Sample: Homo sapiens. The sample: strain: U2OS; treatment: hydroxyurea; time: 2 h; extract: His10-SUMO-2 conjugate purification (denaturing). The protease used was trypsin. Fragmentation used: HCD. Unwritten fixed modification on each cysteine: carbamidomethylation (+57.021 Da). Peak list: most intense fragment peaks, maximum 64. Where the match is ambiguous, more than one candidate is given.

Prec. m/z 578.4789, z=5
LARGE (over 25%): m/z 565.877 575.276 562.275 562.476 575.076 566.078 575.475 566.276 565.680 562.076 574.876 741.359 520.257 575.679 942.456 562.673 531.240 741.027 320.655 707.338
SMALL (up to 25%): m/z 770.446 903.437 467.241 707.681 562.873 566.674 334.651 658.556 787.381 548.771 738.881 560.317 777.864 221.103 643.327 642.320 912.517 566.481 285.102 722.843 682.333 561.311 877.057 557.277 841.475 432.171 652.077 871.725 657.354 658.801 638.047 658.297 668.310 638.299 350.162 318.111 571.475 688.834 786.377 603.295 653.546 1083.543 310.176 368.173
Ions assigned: 1083.543 = y8; 642.320 = y10++ +SI; 786.377 = y12++ +QC; 903.437 = y14++ +PH; 707.338 = y17+++ +GEK; 741.027 = y18+++ +T; 285.102 = b2 +HM[+15.9949]; 432.171 = b3 +F; 531.240 = b4 +V; 668.310 = b5 +H; 334.651 = b5++; 877.057 = b21+++; 777.864 = y12-NH3++; 221.103 = b2-CH4SO; 368.173 = b3-CH4SO; 467.241 = b4-CH4SO; 565.680 = p-CH4SO^5; 574.876 = p-H2O^5; 575.076 = p-NH3^5; 722.843 = p++++; 565.877 = p-CH4SO^5 13C; 566.078 = p-CH4SO^5 13C2; 566.276 = p-CH4SO^5 13C3; 575.276 = p-NH3^5 13C; 575.475 = p-NH3^5 13C2; 575.679 = p-NH3^5 13C3; 741.359 = y18+++ 13C
Candidates, best first:
1) HM[+15.9949]FVHTGEKPHQCSICWRSFSLK, probability 90%
Mods: oxidation on M2
Formula: C127H190N38O34S3
Error: +3.9 ppm
Cleavages seen: 10 of 22
Protein's organism: Homo sapiens
Precursor neutral mass: 2887.358 Da
Order not shown by the fragments: H1-M2, G7-K9, P10-H11, Q12-C13, S14-I15, C16-S21, L22-K23